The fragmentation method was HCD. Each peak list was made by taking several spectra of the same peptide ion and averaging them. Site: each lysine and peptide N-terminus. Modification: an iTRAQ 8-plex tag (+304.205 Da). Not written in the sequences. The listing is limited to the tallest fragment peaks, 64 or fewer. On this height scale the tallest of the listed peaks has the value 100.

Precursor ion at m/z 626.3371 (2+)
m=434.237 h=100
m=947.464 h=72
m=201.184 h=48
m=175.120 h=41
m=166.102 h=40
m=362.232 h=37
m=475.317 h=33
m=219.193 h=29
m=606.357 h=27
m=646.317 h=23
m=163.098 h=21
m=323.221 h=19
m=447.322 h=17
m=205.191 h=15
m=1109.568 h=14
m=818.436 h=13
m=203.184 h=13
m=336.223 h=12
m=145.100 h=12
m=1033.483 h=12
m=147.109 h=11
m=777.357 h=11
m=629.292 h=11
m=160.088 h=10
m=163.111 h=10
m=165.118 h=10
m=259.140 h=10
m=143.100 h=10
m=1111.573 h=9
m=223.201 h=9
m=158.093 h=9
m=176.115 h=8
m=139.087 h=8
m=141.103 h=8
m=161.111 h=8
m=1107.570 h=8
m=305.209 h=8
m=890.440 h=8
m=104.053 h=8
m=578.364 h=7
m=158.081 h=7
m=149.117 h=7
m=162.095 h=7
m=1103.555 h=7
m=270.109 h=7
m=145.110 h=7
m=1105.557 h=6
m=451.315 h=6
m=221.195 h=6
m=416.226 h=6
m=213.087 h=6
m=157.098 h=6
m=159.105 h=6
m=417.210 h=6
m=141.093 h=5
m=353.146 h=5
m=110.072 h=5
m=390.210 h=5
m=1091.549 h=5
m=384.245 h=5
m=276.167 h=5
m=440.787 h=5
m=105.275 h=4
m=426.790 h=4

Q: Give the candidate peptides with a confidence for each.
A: GLMPDGTTR - 0.99

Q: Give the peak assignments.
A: Imm-M at 104.053; y1-NH3 at 158.093; y1 at 175.120; internal PD at 213.087; y2-NH3 at 259.140; internal PDG at 270.109; y2 at 276.167; tag ion at 305.209; b1 at 362.232; y4-H2O at 416.226; y4-NH3 at 417.210; y4 at 434.237; a2 at 447.322; b2 at 475.317; a3 at 578.364; b3 at 606.357; y6-NH3 at 629.292; y6 at 646.317; y7 at 777.357; b5 at 818.436; y8 at 890.440